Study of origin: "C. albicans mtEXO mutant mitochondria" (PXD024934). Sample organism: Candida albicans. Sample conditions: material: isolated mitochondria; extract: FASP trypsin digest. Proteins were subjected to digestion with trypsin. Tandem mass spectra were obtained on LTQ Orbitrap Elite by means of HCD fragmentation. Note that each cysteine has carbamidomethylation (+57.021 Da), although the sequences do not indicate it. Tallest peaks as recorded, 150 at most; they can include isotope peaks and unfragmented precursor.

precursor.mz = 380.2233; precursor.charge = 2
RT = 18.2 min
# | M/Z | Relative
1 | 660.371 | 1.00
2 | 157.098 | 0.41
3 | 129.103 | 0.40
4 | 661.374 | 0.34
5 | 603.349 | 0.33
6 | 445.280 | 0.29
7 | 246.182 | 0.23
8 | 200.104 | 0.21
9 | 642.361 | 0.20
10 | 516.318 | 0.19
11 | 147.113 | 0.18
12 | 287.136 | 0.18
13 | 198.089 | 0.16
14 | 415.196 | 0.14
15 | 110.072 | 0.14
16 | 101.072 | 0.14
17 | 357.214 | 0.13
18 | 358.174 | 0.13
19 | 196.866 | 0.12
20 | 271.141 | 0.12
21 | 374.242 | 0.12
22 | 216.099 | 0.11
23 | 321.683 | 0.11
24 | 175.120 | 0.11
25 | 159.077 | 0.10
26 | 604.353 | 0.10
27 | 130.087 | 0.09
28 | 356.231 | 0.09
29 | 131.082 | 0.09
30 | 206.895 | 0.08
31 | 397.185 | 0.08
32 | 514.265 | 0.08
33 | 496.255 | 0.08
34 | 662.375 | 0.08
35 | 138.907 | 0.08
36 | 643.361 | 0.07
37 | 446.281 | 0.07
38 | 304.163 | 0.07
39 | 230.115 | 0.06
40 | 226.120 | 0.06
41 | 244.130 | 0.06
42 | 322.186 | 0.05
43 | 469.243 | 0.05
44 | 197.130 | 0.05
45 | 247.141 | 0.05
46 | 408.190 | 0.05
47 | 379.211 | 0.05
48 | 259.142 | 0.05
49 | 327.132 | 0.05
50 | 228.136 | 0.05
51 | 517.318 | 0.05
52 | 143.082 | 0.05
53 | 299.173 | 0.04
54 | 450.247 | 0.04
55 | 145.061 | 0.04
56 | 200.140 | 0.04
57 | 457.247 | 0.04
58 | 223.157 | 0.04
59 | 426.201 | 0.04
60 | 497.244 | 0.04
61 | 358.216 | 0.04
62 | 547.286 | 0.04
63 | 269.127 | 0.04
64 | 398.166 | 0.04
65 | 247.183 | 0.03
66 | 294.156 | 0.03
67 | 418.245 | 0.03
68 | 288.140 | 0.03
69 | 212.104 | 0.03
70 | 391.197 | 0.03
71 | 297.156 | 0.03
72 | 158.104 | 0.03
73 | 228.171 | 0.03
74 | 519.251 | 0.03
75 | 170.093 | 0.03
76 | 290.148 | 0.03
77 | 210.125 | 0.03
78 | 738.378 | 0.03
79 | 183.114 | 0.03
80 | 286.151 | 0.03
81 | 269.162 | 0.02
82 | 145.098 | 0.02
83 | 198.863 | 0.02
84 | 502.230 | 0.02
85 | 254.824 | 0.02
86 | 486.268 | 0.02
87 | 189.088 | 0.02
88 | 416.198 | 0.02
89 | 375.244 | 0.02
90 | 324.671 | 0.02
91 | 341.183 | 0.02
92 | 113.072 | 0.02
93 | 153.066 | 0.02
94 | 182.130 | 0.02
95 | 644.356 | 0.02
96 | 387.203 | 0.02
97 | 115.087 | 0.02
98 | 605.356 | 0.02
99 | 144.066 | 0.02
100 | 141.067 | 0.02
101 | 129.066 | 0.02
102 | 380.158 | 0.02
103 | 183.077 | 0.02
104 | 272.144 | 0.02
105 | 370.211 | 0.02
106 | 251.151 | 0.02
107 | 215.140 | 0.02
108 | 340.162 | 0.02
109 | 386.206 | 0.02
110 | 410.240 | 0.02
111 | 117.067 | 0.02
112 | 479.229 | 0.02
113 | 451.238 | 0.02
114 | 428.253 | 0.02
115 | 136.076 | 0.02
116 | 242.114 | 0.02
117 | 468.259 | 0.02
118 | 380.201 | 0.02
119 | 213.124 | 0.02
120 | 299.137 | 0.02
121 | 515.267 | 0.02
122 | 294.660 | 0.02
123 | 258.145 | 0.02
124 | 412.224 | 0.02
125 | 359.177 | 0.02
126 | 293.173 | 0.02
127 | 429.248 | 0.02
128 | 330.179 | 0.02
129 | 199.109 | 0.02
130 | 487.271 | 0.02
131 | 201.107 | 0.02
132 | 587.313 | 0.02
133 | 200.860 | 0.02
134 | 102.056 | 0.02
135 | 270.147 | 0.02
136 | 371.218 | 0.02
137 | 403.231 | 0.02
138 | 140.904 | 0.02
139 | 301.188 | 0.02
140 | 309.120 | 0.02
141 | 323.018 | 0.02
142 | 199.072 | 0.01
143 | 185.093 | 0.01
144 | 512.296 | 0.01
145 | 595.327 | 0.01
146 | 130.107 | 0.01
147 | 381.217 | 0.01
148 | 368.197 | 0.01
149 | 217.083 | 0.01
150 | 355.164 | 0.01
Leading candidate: VGSAAQVK
Reliability: almost certain, 99%
Backbone bonds with an ion: 7 of 7
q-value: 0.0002
Peak annotations: 101.07 [imm Q], 115.09 [internal AA-CO], 117.07 [internal GS-CO], 129.10 [a(2)], 130.09 [y(1)-NH3], 130.11 [a(2) 13C], 131.08 [internal SA-CO], 141.07 [internal SA-H2O], 143.08 [internal AA], 145.06 [internal GS], 147.11 [y(1)], 157.10 [b(2)], 158.10 [b(2) 13C], 159.08 [internal SA], 198.09 [internal GSA-H2O], 200.10 [internal AQ], 200.14 [internal QV-CO], 201.11 [internal AQ 13C], 212.10 [internal SAA-H2O], 216.10 [internal GSA], 226.12 [b(3)-H2O], 228.14 [internal QV], 228.17 [y(2)-H2O], 230.12 [internal SAA], 244.13 [b(3)], 246.18 [y(2)], 271.14 [internal AAQ], 272.14 [internal AAQ 13C], 287.14 [internal GSAA], 288.14 [internal GSAA 13C], 293.17 [y(6)-H2O^2+], 297.16 [b(4)-H2O], 299.17 [internal AQV], 321.68 [y(7)-H2O^2+], 322.19 [y(7)-H2O^2+ 13C], 356.23 [y(3)-H2O], 357.21 [y(3)-NH3], 358.17 [internal SAAQ], 358.22 [y(3)-NH3 13C], 359.18 [internal SAAQ 13C], 368.20 [b(5)-H2O], 370.21 [internal AAQV], 374.24 [y(3)], 375.24 [y(3) 13C], 386.21 [b(5)], 428.25 [y(4)-NH3], 445.28 [y(4)], 446.28 [y(4) 13C], 486.27 [a(6)], 496.26 [b(6)-H2O], 514.27 [b(6)], 515.27 [b(6) 13C], 516.32 [y(5)], 517.32 [y(5) 13C], 595.33 [b(7)-H2O], 603.35 [y(6)], 604.35 [y(6) 13C], 605.36 [y(6) 13C2], 642.36 [y(7)-H2O], 643.36 [y(7)-H2O 13C], 660.37 [y(7)], 661.37 [y(7) 13C], 662.38 [y(7) 13C2]